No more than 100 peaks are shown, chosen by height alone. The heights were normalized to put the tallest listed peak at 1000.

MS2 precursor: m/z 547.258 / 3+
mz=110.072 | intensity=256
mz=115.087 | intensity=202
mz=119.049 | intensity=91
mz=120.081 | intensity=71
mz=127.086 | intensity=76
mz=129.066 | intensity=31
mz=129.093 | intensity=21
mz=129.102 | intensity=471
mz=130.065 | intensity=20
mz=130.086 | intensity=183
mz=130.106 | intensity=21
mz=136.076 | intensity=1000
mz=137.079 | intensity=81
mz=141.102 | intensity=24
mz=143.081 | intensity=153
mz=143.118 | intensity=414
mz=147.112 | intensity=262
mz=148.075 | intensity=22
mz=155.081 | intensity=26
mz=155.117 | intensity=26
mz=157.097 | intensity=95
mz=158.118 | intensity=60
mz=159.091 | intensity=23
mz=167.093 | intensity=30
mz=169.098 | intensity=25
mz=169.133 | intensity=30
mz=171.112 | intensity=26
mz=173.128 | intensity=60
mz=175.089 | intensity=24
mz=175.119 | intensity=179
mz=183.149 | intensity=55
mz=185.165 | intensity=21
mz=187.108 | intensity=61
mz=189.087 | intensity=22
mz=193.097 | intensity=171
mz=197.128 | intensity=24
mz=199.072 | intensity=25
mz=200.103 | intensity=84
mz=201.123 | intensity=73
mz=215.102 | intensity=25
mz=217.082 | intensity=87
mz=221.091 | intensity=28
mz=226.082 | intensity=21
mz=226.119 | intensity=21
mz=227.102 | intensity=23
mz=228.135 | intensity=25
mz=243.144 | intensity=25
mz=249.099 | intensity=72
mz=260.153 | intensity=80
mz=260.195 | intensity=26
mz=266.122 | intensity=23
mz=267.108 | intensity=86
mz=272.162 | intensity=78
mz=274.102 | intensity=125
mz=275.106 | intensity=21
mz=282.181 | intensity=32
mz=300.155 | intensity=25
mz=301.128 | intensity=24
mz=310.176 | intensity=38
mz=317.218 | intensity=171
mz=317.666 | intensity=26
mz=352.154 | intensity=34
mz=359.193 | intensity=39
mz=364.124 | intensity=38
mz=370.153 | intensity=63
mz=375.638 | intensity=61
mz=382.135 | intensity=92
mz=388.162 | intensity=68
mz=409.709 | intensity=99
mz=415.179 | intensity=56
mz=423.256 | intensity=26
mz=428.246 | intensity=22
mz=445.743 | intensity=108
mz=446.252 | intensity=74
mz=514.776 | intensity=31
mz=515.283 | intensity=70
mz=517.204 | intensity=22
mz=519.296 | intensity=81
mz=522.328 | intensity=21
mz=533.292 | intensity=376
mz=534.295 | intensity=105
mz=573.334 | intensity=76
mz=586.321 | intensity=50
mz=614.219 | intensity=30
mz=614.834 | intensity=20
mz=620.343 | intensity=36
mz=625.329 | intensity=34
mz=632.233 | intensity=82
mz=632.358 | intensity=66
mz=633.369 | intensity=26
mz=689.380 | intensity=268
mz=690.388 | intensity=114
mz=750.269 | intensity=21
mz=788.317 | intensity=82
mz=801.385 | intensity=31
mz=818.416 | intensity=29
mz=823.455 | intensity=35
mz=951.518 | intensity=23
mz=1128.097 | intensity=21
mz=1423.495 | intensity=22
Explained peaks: 147.112 [y1+ +K], 260.195 [y2+ +L], 317.218 [y3+ +G], 533.292 [y5+ +SE], 632.358 [y6+ +V], 689.380 [y7+ +G], 388.162 [b3+ +SYH], 517.204 [b4+ +E], 632.233 [b5+ +D], 788.317 [b7+ +VG], 129.102 [y1-H2O+], 130.086 [y1-NH3+], 428.246 [y4-H2O+], 515.283 [y5-H2O+], 370.153 [b3-H2O+], 614.219 [b5-H2O+], 274.102 [int SEG], 300.155 [int EGL], 364.124 [int HED-H2O], 382.135 [int HED], 110.072 [H immonium], 136.076 [Y immonium], 130.106 [y1-H2O+ iso1], 137.079 [Y immonium iso1], 275.106 [int SEG iso1], 534.295 [y5+ iso1], 690.388 [y7+ iso1]
Suggested sequence: SYHEDVGYGVSEGLK
Assignment confidence: 99%
PTMs: none | Explained intensity: 51% | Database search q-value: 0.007 | Source protein: DNA repair protein RAD52 homolog (RAD52, P43351) | Taxon: Homo sapiens | Precursor neutral mass: 1638.752 Da | Peptide ends: one end was not made by the enzyme | Order taken from the database: S1-H3, V6-G7, S11-E12

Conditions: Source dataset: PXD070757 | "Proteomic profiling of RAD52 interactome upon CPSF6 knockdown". Sample origin: Homo sapiens. Experimental condition: strain: HEK293T; material: cells; genotype: control shRNA; treatment: RAD52-FLAG bait; extract: anti-FLAG immunoprecipitation. Digestion protease: trypsin. Mass spectrometer: Q Exactive. Fragmentation method: HCD.